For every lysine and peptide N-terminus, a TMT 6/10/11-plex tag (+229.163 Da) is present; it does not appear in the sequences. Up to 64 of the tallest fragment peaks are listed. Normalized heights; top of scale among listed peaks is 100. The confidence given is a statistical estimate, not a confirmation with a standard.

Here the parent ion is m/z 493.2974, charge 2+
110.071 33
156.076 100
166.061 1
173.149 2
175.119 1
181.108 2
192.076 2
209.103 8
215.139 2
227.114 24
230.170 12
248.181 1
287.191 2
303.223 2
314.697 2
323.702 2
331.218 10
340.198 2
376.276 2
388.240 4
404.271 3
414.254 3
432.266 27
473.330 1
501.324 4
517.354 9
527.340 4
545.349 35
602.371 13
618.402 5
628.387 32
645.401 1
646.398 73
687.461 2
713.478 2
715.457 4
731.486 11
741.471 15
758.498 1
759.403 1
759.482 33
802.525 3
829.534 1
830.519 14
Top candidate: TTITLAH
Match confidence: 0.50
Also possible: TTITIAH, 0.50
I/L variants: identical fragment masses.
Observed mass: 984.580 Da
Labelled peaks under the best match:
  156.076 y1
  646.398 b4
  545.349 b3
  110.071 imm H
  759.482 b5
  628.387 b4-H2O
  432.266 b2
  227.114 y2
  741.471 b5-H2O
  830.519 b6
  230.170 whole tag
  731.486 a5
  331.218 b1
  517.354 a3
  209.103 y2-H2O
  618.402 a4
  527.340 b3-H2O
  414.254 b2-H2O
  404.271 a2
  802.525 a6
  303.223 a1
  340.198 y3
  215.139 internal TI

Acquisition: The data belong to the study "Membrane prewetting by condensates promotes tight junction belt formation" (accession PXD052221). The sample was obtained from Canis lupus familiaris. Experimental condition: strain: MDCK-II. The protein sample was treated with trypsin for digestion. MS instrument: Orbitrap Fusion Lumos.